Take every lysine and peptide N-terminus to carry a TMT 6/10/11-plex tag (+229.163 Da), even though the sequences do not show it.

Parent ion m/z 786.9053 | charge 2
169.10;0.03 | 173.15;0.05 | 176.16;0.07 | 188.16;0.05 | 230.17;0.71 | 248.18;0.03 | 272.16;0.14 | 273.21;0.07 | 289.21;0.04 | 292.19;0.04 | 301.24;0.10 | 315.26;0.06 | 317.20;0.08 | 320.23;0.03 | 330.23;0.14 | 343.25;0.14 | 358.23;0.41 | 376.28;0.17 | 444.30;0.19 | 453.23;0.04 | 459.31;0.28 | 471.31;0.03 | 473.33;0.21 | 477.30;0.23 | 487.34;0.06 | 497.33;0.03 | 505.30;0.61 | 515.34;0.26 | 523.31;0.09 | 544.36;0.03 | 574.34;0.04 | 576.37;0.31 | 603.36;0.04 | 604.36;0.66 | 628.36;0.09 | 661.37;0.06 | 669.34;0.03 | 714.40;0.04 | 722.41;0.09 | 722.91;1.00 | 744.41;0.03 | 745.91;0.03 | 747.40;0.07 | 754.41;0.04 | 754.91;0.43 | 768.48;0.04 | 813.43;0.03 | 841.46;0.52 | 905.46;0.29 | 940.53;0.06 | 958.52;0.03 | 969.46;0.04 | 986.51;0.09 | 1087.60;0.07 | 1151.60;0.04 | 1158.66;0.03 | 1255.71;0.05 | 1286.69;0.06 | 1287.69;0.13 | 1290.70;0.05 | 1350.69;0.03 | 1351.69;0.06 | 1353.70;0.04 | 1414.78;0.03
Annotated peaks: 230.17 (tag ion), 330.23 (a1), 358.23 (b1), 376.28 (y1), 459.31 (y2-CH4SO), 477.30 (a2), 505.30 (b2), 523.31 (y2), 574.34 (y3-CH4SO), 576.37 (a3), 604.36 (b3), 661.37 (y4-CH4SO), 754.91 (p-CH4SO(2+)), 905.46 (y6-CH4SO), 969.46 (y6), 986.51 (b7-CH4SO), 1151.60 (y8-CH4SO)
Candidates, best first:
  QFVPM[+15.9949]SDM[+15.9949]K [99%]
Modifications: oxidation on M5 and oxidation on M8
Chemical formula: C63[13C]8H115N13[15N]2O20S2
Calculated mass: 1571.8093 Da
Intensity explained: 51%
Cleavages seen: 5 of 8
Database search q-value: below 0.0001
Protein match: Titin (TTN, A0A5F5PKC5)
Organism: Equus caballus
Precursor neutral mass: 1571.796 Da
Order not fixed by the main ion series: P4-D7

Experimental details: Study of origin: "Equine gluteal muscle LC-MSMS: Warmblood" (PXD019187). Origin (species): Equus caballus. Snap-frozen gluteal muscle in RIPA buffer; FASP trypsin digest; C18 desalting; TMT10 labelling, pooled; OFFGEL fractionation into 12 fractions; EASY-nLC 1200 C18 nano-LC; Q Exactive HF-X, top 20 HCD. The sample: strain: Warmblood; material: gluteus medius muscle; mixed groups: myofibrillar myopathy and control horses in one TMT10 set; extract: RIPA buffer protein extract, tryptic peptides. Digestion: trypsin.